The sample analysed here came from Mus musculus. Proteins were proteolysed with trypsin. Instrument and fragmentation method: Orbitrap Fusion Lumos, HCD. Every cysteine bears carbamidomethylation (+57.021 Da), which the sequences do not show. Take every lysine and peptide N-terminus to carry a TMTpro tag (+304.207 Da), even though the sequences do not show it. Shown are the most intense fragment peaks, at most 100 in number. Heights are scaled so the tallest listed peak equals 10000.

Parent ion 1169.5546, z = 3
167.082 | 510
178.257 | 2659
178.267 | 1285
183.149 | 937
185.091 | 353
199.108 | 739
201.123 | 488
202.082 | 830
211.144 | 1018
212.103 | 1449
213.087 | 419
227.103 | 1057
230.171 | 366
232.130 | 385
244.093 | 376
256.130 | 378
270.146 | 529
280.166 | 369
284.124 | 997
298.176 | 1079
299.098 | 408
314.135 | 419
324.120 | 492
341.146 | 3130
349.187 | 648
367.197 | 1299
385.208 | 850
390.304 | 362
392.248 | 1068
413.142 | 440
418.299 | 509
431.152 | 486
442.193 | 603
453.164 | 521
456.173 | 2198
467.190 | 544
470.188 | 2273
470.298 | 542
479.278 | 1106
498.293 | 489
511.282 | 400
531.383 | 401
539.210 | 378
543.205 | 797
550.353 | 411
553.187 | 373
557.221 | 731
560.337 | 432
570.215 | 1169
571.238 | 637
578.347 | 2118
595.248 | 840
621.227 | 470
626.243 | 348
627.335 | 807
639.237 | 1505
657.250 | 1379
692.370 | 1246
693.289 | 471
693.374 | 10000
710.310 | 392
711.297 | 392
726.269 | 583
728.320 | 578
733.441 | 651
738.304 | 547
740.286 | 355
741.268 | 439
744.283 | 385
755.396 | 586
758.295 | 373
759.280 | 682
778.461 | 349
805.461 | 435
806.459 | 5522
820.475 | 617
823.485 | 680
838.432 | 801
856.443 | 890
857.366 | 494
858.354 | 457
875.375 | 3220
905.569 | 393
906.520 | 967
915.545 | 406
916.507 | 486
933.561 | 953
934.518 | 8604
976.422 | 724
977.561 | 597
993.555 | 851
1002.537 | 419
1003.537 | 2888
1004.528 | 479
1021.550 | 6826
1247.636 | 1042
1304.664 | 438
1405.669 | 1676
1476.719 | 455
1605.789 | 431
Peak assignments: y2 +NV (232.13), y8 (875.38), y9 +T (976.42), b1 +S (392.25), b2 +S (479.28), b3 +V (578.35), b4 +D (693.37), b5 +I (806.46), b6 +Q (934.52), b7 +S (1021.55), b9 +PE (1247.64), b10 +G (1304.66), b12 +GD (1476.72), y8-H2O (857.37), y8-NH3 (858.35), b3-H2O (560.34), b6-H2O (916.51), b7-H2O (1003.54), b7-NH3 (1004.53), a3 (550.35), a5 (778.46), a6 (906.52), a7 (993.56), SP-H2O internal (167.08), PL-CO internal (183.15), SP internal (185.09), TP internal (199.11), LS internal (201.12), NS internal (202.08), PL internal (211.14), PN internal (212.10), PE internal (227.10), NE internal (244.09), PLS-H2O internal (280.17), PEG internal (284.12), PLS internal (298.18), SPE internal (314.14), PNE internal (341.15), PLSS internal (385.21), QSPE internal (442.19), PEGGD internal (456.17), PNEE internal (470.19), PLSSI internal (498.29), PNEES internal (557.22), PEGGDN internal (570.22), PLSSIE internal (627.34)
Assignment: SSVDIQSPEGGDNSVPLSSIEQTPNEESSNV 90%
Modifications: only the fixed ones | Formula: C138[13C]7H233N37[15N]2O61 | Precursor error: -2.4 ppm | Matched intensity: 67% | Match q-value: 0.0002 | Protein: Glycophorin-A (Gypa, P14220) | Protein positions: 138-168 | Taxon: Mus musculus | Neutral mass: 3505.642 Da | Order not shown by the fragments: P8-E9, G11-D12, N13-Q22, P24-S29, N30-V31
Probable co-eluting peptide: LLSDSLPPSTGTFQEAQSR/2 at m/z 1169.62, with b2 (531.38), b4 (733.44), b5 (820.48), b6 (933.56), y13 (1405.67), y15 (1605.79)